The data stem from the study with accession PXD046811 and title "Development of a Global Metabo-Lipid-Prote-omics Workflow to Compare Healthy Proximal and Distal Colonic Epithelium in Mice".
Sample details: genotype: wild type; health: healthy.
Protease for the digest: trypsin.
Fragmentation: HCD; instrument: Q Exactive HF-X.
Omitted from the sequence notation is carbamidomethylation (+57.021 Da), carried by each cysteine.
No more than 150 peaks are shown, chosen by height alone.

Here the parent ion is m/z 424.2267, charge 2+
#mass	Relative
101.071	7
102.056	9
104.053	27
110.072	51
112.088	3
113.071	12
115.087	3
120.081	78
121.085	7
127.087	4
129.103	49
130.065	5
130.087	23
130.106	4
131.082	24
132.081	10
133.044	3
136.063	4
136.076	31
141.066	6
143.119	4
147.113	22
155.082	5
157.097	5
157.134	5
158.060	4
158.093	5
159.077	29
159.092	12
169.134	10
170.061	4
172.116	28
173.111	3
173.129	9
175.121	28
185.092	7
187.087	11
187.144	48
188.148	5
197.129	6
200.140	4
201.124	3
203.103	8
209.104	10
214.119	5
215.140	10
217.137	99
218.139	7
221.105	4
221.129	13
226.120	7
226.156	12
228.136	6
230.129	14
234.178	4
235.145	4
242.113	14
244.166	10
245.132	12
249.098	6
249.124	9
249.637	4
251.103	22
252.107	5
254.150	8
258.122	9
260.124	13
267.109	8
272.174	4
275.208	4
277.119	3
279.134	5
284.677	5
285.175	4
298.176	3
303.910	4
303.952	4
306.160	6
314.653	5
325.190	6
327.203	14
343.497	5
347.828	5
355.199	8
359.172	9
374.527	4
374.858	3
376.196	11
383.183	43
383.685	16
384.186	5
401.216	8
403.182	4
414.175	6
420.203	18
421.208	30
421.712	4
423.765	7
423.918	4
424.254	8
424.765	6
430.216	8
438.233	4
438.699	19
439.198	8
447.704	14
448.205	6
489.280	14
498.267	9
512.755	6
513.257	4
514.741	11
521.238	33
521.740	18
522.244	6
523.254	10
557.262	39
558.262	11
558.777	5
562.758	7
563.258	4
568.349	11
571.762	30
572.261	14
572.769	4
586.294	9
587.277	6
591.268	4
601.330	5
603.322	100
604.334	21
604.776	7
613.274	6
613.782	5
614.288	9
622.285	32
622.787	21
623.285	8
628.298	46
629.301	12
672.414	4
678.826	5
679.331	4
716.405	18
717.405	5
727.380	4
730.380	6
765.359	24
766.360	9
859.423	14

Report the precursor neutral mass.
Using (m/z − 1.00728) × 2, the mass is 846.439 Da.

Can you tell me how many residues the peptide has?
It contains 7 residues.

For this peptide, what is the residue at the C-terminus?
R, that is, arginine.

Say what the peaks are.
175.121: y1 +R, 376.196: y3 +NS, 489.280: y4 +I, 603.322: y5 +N, 716.405: y6 +I, 245.132: b2 +MI, 359.172: b3 +N, 586.294: b5 +IN, 158.093: y1-NH3, 217.137: a2, 104.053: imm. M, 112.088: imm. R-NH3, 218.139: a2 13C, 717.405: y6 13C

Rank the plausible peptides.
MININSR
Chance of being right: 85%
Also possible: MAGVGAVSR - 10%

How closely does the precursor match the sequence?
With a calculated m/z of 424.2264, the error comes to +0.8 ppm.

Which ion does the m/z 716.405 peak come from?
For m/z 716.405, the assignment is y6: the last 6 residues (ININSR), charge 1+.

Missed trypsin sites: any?
The peptide contains none.

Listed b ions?
b2, b3 and b5.